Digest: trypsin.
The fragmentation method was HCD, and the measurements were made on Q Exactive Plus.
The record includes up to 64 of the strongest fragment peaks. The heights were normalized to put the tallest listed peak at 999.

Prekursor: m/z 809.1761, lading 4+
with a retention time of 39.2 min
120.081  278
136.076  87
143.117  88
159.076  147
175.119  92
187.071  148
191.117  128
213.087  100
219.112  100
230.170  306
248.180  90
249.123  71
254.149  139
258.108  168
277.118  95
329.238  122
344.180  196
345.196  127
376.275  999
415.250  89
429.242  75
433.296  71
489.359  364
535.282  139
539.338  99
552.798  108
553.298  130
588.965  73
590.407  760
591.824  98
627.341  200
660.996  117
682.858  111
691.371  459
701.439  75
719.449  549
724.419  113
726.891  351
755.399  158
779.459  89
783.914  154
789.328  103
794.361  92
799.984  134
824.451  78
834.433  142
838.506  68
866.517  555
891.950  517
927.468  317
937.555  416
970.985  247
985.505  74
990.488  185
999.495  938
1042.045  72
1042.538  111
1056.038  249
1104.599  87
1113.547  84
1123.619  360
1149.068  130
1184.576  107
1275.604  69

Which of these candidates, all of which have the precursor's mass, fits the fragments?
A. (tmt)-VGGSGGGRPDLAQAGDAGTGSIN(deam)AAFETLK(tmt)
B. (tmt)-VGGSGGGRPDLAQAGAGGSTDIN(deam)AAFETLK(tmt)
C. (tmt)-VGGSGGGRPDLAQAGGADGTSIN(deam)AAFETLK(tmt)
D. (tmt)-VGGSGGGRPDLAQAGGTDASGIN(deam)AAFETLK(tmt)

D, sequence (tmt)-VGGSGGGRPDLAQAGGTDASGIN(deam)AAFETLK(tmt).

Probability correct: 98%
Marked peaks:
* 120.081 = Imm-F
* 159.076 = int(GT)
* 187.071 = int(DA)
* 191.117 = int(AF-CO)
* 213.087 = int(PD)
* 219.112 = int(AF)
* 230.170 = intact tag
* 249.123 = int(FE-CO)
* 258.108 = int(N(deam)AA)
* 277.118 = int(FE)
* 329.238 = b1
* 344.180 = int(ETL)
* 376.275 = y1
* 429.242 = b8++
* 489.359 = y2
* 535.282 = b10++
* 590.407 = y3
* 591.824 = b11++
* 627.341 = b12++
* 682.858 = b13-NH3++
* 691.371 = b13++
* 701.439 = y4-H2O
* 719.449 = y4
* 726.891 = b14++
* 755.399 = b15++
* 783.914 = b16++
* 834.433 = b17++
* 866.517 = y5
* 891.950 = b18++
* 927.468 = b19++
* 937.555 = y6
* 970.985 = b20++
* 990.488 = b21-H2O++
* 999.495 = b21++
* 1056.038 = b22++
* 1113.547 = b23++
* 1123.619 = y8
* 1149.068 = b24++
* 1184.576 = b25++